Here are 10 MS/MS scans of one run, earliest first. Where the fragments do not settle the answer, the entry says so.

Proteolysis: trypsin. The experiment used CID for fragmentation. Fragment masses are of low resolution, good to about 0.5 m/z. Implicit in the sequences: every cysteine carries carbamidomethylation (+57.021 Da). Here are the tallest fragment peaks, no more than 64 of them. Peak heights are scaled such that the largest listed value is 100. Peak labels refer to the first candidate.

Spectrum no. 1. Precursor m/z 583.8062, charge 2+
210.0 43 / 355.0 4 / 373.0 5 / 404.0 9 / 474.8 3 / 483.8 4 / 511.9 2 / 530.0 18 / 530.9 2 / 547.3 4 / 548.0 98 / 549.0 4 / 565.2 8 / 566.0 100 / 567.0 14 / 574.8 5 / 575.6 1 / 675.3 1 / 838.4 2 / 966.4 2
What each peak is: 474.8 -> y8-H2O^2+; 483.8 -> y8^2+; 547.3 -> y5; 574.8 -> precursor-H2O^2+; 675.3 -> y6; 838.4 -> y7; 966.4 -> y8
Best match: LSQYQSALEK (90%)
Modified residues: none
Precursor mass error: -0.0 ppm
Backbone bonds with an ion: 4 of 9

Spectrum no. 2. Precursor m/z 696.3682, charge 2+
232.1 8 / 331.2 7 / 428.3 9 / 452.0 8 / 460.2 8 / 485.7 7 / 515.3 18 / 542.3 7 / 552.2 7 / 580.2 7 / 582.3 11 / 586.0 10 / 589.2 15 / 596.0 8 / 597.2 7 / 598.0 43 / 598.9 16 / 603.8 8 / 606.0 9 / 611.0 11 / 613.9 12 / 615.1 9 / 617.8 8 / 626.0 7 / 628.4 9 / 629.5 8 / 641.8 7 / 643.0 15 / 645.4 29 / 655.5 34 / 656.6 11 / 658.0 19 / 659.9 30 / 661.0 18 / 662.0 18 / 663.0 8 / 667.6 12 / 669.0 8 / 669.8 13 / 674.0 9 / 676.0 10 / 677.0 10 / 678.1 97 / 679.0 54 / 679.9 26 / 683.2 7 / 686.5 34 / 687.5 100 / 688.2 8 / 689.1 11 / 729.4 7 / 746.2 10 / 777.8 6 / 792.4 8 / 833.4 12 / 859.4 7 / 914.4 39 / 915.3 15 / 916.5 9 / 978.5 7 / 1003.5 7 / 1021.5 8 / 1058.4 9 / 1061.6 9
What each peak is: 232.1 -> y2; 331.2 -> y3; 515.3 -> y5; 589.2 -> y11^2+; 628.4 -> y6; 645.4 -> b6-H2O; 687.5 -> precursor-H2O^2+; 729.4 -> y7; 746.2 -> b7-H2O; 859.4 -> b8-H2O; 1003.5 -> y9; 1061.6 -> b10
Best match: LTSSNCTIAIVGR (99%)
Modified residues: only the fixed ones
Precursor mass error: -1.4 ppm
Backbone bonds with an ion: 7 of 12

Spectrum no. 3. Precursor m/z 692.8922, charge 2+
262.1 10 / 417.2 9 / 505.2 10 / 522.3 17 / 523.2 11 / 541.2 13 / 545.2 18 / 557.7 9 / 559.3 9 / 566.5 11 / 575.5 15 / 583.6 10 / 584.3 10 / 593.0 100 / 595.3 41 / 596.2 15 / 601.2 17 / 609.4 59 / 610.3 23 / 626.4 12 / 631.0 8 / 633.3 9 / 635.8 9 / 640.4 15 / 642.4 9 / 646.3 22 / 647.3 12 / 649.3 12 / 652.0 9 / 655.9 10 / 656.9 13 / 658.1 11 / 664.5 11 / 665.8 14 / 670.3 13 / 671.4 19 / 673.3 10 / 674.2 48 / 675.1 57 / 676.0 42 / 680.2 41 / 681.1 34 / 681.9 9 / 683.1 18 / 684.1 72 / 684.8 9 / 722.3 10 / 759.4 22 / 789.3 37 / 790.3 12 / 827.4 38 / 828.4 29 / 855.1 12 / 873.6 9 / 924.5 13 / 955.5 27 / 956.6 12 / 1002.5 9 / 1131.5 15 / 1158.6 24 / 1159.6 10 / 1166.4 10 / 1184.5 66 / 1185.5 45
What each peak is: 417.2 -> y3; 522.3 -> y9^2+; 545.2 -> y4; 626.4 -> b6; 646.3 -> y5; 647.3 -> y5 isotope; 684.1 -> precursor-H2O^2+; 722.3 -> b7-NH3; 759.4 -> y6; 1158.6 -> y10; 1159.6 -> y10 isotope
Best match: IIDGNLLTQIER (98%)
Modified residues: none
Precursor mass error: -1.7 ppm
Backbone bonds with an ion: 6 of 11

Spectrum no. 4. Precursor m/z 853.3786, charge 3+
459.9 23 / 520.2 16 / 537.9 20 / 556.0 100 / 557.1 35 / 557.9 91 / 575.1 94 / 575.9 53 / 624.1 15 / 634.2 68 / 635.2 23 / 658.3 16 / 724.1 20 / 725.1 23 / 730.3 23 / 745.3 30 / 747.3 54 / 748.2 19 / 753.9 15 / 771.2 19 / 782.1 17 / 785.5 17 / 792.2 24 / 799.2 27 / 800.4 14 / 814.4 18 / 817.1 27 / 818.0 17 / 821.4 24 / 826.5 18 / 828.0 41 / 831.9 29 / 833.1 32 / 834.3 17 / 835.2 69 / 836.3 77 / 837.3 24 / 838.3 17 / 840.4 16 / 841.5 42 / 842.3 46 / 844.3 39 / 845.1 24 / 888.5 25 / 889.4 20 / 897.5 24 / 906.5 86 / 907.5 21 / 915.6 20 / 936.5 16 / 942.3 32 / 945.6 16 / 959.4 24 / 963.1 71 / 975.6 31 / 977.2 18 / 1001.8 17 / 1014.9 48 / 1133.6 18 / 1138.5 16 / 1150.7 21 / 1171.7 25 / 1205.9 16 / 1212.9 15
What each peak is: 520.2 -> y4; 634.2 -> y5; 635.2 -> y5 isotope; 658.3 -> b7; 730.3 -> y6-NH3; 745.3 -> b8; 747.3 -> y6; 748.2 -> y6 isotope; 792.2 -> y13^2+; 814.4 -> b15^2+; 897.5 -> b17-H2O^2+; 906.5 -> b17^2+; 963.1 -> b18^2+; 1138.5 -> b11
Best match: AATDIDASTEYNMEDALLNDETR (90%)
Modified residues: none
Precursor mass error: +0.5 ppm
Backbone bonds with an ion: 8 of 22

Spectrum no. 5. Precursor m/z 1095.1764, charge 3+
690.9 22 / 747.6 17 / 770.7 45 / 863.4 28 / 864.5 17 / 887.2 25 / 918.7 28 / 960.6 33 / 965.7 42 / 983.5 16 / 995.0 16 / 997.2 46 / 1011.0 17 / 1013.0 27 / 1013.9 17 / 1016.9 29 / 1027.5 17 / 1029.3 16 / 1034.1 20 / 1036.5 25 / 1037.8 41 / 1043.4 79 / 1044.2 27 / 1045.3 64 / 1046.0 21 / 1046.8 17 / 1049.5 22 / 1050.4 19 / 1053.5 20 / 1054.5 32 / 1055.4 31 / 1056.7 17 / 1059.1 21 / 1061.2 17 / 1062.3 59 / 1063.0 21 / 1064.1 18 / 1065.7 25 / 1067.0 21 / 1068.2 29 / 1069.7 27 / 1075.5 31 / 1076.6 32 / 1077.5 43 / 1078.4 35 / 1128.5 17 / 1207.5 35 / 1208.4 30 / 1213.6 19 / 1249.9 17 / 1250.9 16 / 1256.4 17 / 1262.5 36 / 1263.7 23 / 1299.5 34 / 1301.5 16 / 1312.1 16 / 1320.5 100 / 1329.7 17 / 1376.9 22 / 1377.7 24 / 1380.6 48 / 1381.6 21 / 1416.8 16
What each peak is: 690.9 -> y12^2+; 747.6 -> y13^2+; 863.4 -> y8; 864.5 -> y8 isotope; 918.7 -> y23^3+; 1011.0 -> y17^2+ or y25^3+; 1043.4 -> y26^3+; 1062.3 -> y27^3+; 1207.5 -> y20^2+; 1320.5 -> y22^2+; 1377.7 -> b12; 1380.6 -> y12; 1381.6 -> y12 isotope; 1416.8 -> b24^2+
Best match: VGPYNNPQETYNYYSLPFCLPAENPAHK (90%)
Modified residues: only the fixed ones
Precursor mass error: -0.2 ppm
Backbone bonds with an ion: 10 of 27

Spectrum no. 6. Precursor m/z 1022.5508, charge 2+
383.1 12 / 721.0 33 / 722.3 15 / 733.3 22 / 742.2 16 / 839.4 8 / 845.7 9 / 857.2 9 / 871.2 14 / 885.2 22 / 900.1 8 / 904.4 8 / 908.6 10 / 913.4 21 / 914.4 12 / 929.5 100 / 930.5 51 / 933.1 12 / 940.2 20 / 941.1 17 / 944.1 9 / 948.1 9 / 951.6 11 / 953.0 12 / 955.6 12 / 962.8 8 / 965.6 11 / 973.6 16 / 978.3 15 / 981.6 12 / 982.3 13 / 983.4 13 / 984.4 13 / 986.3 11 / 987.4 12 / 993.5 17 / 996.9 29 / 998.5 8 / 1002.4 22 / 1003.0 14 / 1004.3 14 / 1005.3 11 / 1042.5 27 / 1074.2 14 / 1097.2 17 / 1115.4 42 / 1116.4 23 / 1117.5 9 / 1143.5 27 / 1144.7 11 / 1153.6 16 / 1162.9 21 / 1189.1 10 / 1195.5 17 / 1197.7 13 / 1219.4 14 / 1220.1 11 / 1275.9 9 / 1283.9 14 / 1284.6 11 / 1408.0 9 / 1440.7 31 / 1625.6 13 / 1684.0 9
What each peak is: 733.3 -> y7; 929.5 -> y9; 930.5 -> y9 isotope; 984.4 -> b9-H2O; 1002.4 -> b9; 1042.5 -> y10; 1115.4 -> b10; 1116.4 -> b10 isotope
Best match: EFPVTEDALLPVGTTISVR (60%)

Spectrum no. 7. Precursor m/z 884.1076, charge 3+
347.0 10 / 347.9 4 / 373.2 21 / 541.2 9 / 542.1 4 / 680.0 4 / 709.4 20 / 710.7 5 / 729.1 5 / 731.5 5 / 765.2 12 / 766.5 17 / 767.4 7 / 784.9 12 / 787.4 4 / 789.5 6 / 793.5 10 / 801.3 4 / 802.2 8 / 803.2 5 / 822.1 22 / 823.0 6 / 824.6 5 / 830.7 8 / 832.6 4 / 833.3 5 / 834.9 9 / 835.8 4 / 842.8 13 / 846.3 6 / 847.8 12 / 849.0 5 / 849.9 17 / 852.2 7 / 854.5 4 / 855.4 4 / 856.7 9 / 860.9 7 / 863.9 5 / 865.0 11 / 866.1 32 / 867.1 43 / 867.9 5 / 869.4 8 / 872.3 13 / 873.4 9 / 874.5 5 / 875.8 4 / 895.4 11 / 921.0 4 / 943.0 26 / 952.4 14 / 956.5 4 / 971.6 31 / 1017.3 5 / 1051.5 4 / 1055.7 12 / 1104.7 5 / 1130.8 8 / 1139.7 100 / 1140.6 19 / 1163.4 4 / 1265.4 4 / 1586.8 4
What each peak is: 373.2 -> y3; 541.2 -> y5; 709.4 -> y7; 729.1 -> b13^2+; 766.5 -> y8; 767.4 -> y8 isotope; 793.5 -> b14^2+; 849.9 -> b15^2+; 869.4 -> b16-H2O^2+; 895.4 -> y9; 943.0 -> b17^2+; 952.4 -> y10; 971.6 -> b18^2+; 1055.7 -> b20^2+; 1130.8 -> b22-H2O^2+; 1139.7 -> b22^2+
Best match: TAQEEEDLDKLLAELGEGPAPAPEK (90%)
Modified residues: none
Precursor mass error: -0.4 ppm
Backbone bonds with an ion: 8 of 24

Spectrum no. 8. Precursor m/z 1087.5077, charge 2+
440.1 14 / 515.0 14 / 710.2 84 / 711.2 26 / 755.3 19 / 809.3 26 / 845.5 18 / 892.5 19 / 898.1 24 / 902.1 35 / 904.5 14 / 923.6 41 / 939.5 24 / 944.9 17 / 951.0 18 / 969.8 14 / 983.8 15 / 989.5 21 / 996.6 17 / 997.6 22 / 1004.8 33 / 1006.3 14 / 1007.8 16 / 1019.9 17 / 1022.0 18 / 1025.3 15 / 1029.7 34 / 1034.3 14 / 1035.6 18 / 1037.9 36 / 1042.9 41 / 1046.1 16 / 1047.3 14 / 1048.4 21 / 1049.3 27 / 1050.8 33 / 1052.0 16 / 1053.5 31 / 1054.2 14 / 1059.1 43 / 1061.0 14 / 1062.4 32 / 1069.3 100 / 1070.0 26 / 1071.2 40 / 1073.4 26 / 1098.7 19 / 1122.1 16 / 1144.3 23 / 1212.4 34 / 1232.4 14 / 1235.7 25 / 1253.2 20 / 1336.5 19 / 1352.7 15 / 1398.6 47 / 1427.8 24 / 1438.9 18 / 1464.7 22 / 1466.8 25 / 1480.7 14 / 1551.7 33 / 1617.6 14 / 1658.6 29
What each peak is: 710.2 -> y6; 711.2 -> y6 isotope; 939.5 -> y8; 1212.4 -> y10; 1235.7 -> b10; 1336.5 -> b11; 1398.6 -> y11; 1464.7 -> b12; 1551.7 -> b13; 1658.6 -> y13
Best match: EATDVFIWCLTQSPESYK (90%)
Modified residues: only the fixed ones
Precursor mass error: -1.3 ppm
Backbone bonds with an ion: 7 of 17

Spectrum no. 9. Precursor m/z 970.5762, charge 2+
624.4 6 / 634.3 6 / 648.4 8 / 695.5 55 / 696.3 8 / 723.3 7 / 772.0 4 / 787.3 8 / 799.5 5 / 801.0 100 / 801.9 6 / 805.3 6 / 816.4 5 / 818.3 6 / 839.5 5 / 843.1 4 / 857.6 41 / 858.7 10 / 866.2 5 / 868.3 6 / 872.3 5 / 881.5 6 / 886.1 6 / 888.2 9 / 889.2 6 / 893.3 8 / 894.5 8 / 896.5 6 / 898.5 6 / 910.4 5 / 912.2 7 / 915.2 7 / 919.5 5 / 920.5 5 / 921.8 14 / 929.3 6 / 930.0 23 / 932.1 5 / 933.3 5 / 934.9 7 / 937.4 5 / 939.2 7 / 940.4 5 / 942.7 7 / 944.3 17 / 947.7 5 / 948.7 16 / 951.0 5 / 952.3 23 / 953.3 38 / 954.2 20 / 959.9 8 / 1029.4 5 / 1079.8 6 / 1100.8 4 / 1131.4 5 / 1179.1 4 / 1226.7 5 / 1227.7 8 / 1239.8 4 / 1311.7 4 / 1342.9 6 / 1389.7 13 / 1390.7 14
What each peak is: 648.4 -> b6; 695.5 -> y13^2+; 801.0 -> y15^2+; 857.6 -> y16^2+; 1389.7 -> y13; 1390.7 -> y13 isotope
Best match: ILLPNPPIDPELPAISIK (85%)
Modified residues: none
Precursor mass error: -0.8 ppm
Backbone bonds with an ion: 4 of 17

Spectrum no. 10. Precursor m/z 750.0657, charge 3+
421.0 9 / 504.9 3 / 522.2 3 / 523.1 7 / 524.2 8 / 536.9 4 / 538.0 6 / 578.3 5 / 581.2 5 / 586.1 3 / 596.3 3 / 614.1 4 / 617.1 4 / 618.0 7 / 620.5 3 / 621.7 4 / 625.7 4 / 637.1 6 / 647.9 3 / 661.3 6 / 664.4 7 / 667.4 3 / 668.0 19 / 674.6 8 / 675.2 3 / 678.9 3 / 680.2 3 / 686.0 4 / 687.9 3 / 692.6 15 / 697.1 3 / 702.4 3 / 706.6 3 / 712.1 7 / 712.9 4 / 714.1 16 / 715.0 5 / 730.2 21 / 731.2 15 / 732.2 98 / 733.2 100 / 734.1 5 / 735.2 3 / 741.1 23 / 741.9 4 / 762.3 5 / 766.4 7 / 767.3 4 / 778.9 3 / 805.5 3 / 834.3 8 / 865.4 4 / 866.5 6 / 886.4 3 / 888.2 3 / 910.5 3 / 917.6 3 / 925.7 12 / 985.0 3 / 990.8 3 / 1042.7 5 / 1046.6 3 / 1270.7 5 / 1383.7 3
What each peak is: 596.3 -> y11^2+; 692.6 -> b13^2+; 733.2 -> b14-H2O^2+; 766.4 -> y7; 834.3 -> b16^2+; 865.4 -> y8; 910.5 -> b9; 925.7 -> y17^2+; 1046.6 -> y19^2+; 1270.7 -> b12; 1383.7 -> b13
Best match: GVIEPISDVFVNLVNADFTAK (90%)
Modified residues: none
Precursor mass error: -1.5 ppm
Backbone bonds with an ion: 8 of 20